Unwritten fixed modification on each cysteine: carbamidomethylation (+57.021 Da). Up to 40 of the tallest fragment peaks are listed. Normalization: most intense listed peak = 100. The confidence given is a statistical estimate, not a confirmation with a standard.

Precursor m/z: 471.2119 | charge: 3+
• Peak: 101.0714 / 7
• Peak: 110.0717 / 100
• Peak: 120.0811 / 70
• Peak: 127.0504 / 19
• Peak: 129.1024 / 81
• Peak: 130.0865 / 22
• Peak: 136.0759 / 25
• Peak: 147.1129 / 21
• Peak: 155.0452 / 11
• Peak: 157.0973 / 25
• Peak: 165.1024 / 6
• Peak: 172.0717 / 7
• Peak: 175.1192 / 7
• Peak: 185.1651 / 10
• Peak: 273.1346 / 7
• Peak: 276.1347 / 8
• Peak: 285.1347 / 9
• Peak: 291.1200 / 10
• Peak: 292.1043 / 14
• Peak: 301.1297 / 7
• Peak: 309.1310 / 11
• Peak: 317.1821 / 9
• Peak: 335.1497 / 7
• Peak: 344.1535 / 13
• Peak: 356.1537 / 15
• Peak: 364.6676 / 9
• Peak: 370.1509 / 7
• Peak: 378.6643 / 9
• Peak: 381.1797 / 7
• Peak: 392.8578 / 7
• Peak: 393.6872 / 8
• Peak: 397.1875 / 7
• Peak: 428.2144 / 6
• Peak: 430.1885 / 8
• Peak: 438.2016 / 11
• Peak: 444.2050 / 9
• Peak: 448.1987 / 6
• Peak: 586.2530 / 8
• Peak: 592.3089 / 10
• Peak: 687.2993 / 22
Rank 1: GNHYFHFQSM[Oxidation]K (99%)
Modified residues: oxidation on M10; Chemical formula: C64H86N18O17S; Error: -0.0 ppm; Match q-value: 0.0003; Measured neutral mass: 1410.614 Da
Ion assignments:
• Peak: 101.0714 / 7 = immonium Q
• Peak: 110.0717 / 100 = immonium H
• Peak: 120.0811 / 70 = immonium F
• Peak: 127.0504 / 19 = unknown
• Peak: 129.1024 / 81 = y1-H2O
• Peak: 130.0865 / 22 = y1-NH3
• Peak: 136.0759 / 25 = immonium Y
• Peak: 147.1129 / 21 = y1
• Peak: 155.0452 / 11 = b2-NH3
• Peak: 157.0973 / 25 = unknown
• Peak: 165.1024 / 6 = unknown
• Peak: 172.0717 / 7 = b2
• Peak: 175.1192 / 7 = unknown
• Peak: 185.1651 / 10 = unknown
• Peak: 273.1346 / 7 = unknown
• Peak: 276.1347 / 8 = int FQ
• Peak: 285.1347 / 9 = int FH
• Peak: 291.1200 / 10 = b3-H2O
• Peak: 292.1043 / 14 = b3-NH3
• Peak: 301.1297 / 7 = b5-H2O++
• Peak: 309.1310 / 11 = b3
• Peak: 317.1821 / 9 = y3-CH4SO
• Peak: 335.1497 / 7 = unknown
• Peak: 344.1535 / 13 = unknown
• Peak: 356.1537 / 15 = unknown
• Peak: 364.6676 / 9 = unknown
• Peak: 370.1509 / 7 = b6-NH3++
• Peak: 378.6643 / 9 = b6++
• Peak: 381.1797 / 7 = y3
• Peak: 392.8578 / 7 = unknown
• Peak: 393.6872 / 8 = unknown
• Peak: 397.1875 / 7 = y6++
• Peak: 428.2144 / 6 = unknown
• Peak: 430.1885 / 8 = unknown
• Peak: 438.2016 / 11 = unknown
• Peak: 444.2050 / 9 = unknown
• Peak: 448.1987 / 6 = int HYF
• Peak: 586.2530 / 8 = unknown
• Peak: 592.3089 / 10 = y5-CH4SO
• Peak: 687.2993 / 22 = unknown

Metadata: Cleaved with trypsin. MS instrument: Q Exactive | fragmentation: HCD.